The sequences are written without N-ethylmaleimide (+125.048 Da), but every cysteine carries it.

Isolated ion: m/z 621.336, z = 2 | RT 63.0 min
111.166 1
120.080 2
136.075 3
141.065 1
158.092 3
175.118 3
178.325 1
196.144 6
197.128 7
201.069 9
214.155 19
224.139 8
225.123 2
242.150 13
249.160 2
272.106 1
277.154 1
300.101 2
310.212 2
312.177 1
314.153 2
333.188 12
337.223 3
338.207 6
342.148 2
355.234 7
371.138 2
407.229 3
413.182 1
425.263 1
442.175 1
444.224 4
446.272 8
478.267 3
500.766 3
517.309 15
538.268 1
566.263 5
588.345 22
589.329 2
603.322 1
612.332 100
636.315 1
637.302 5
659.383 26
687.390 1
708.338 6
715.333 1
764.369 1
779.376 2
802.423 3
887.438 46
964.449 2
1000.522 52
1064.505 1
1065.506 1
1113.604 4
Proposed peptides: {"QLLCAAAIGTR": "50%", "QLICAAAIGTR": "50%"}
Identified fragments for the first candidate:
y1 175.118
y3 333.188
y4 446.272
y5 517.309
y6 588.345
y7 659.383
y8 887.438
y8++ 444.224
y9 1000.522
y9++ 500.766
y10 1113.604
b2 242.150
b3 355.234
y1-NH3 158.092
b2-H2O 224.139
b2-NH3 225.123
b3-H2O 337.223
b3-NH3 338.207
b4-NH3 566.263
b5-H2O 636.315
b5-NH3 637.302
b6-NH3 708.338
b7-NH3 779.376
a2 214.155
precursor-H2O++ 612.332
internal CA-CO 272.106
internal CA 300.101
internal LC-CO 314.153
internal LC 342.148
internal CAA 371.138
internal LCA 413.182
internal CAAA 442.175

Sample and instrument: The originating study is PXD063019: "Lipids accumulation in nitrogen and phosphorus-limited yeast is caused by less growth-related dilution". Organisms in this study: Yarrowia lipolytica and Rhodotorula toruloides. Proteolysis: trypsin. Fragmented using HCD.